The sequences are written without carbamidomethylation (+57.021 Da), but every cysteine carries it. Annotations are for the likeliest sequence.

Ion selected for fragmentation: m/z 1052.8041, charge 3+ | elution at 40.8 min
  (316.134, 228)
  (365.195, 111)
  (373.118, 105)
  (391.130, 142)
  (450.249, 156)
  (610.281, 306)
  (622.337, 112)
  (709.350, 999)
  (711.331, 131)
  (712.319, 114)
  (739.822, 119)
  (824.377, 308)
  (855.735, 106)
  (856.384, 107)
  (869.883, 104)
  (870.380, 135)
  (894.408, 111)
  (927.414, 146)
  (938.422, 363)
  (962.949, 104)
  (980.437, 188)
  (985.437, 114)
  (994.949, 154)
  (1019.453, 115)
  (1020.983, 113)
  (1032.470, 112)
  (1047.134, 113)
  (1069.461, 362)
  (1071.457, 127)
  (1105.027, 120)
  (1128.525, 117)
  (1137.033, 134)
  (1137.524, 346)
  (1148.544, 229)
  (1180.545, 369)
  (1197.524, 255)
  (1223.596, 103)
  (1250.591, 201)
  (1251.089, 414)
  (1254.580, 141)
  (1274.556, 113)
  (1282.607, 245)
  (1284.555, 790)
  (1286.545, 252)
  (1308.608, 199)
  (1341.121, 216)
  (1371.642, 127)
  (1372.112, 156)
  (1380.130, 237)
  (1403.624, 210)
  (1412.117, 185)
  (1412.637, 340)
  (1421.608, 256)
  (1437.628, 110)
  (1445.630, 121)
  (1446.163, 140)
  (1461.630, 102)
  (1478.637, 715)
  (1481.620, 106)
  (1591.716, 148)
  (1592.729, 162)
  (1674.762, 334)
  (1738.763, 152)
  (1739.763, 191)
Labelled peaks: [(709.350, "y5"), (1284.555, "y10"), (1478.637, "y12"), (1180.545, "y20++"), (938.422, "y7"), (1069.461, "y8"), (1674.762, "y14-CH4SO"), (824.377, "y6"), (610.281, "y4"), (1421.608, "y11"), (1197.524, "y9"), (1148.544, "y20-CH4SO++"), (316.134, "b3-H2O"), (1403.624, "y25-NH3++"), (1739.763, "y14 isotope"), (980.437, "b19++"), (1592.729, "y13 isotope"), (450.249, "y3"), (994.949, "y16++"), (1738.763, "y14"), (1591.716, "y13"), (391.130, "MGSD internal"), (870.380, "y14++ isotope"), (1137.033, "y19++"), (1105.027, "y19-CH4SO++"), (739.822, "y12++"), (1128.525, "y19-NH3++"), (985.437, "y26+++"), (1047.134, "parent-NH3+++"), (365.195, "LNH internal"), (869.883, "y14++"), (962.949, "y16-CH4SO++")]
Possible sequences:
1. TTMGSDGFSGLNHIM[Oxidation]IGHSQMNDVCFQR | very strong
Theoretical neutral mass: 3155.3681 Da | Precursor error: +7.1 ppm | Explained intensity: 61% | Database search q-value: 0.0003 | Protein's organism: Influenza B

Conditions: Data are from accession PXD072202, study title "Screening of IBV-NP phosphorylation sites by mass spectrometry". The study's record names Influenza B virus and Influenza B virus (B/Yamanashi/61/2008). Recorded for this sample: strain: B/Yamanashi/61/2008; extract: in-gel tryptic digest. Enzymatic digestion was performed using trypsin. Mass spectrometer used: Q Exactive.